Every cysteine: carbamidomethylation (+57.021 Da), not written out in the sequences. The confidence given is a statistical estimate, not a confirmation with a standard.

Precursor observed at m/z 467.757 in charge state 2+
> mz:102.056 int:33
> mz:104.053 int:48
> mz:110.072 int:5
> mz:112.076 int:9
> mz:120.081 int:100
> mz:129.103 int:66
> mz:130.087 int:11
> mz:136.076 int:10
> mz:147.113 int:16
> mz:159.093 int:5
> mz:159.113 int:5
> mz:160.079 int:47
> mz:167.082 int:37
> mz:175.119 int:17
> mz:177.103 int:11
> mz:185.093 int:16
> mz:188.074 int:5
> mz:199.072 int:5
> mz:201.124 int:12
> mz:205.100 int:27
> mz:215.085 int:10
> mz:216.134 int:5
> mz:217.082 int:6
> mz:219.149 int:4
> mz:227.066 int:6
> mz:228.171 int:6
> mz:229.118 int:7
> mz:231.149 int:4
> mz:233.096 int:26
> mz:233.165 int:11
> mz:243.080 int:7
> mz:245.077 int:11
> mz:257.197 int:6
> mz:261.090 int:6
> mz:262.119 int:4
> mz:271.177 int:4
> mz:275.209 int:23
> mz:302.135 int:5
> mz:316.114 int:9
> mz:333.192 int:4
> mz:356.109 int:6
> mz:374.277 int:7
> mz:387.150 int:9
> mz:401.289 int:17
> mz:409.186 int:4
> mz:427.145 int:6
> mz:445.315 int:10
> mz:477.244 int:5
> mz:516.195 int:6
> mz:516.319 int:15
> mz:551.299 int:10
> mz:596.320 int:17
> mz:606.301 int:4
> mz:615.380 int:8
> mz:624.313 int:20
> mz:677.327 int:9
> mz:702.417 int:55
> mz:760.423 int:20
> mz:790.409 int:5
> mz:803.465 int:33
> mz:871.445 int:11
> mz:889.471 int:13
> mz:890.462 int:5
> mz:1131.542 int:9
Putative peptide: MTSVDILR
How sure: secure
Other contenders: none
Elemental formula: C39H71N11O13S; Calculated monoisotopic mass: 933.4954 Da; Explained intensity: 28%; Bonds covered: 6 of 7; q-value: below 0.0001; Order taken from the database: none
Peak labels: 104.053 immonium M | 175.119 y1 | 205.100 a2 | 215.085 b2-H2O | 233.096 b2 | 271.177 y2-NH3 | 302.135 internal SVD | 401.289 y3 | 516.319 y4 | 615.380 y5 | 702.417 y6 | 803.465 y7
Likely interfering peptide: SKGFGFVEMEDEAAVKK [z=4] - 147.113 y1 | 216.134 b2 | 275.209 y2 | 374.277 y3 | 445.315 y4 | 477.244 b5 | 624.313 b6 | 760.423 y7 | 889.471 y8

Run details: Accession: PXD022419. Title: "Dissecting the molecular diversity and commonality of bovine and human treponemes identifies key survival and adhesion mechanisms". Experimental condition: material: cell pellet. Protein digestion was performed with trypsin. The peptides were measured on Q Exactive.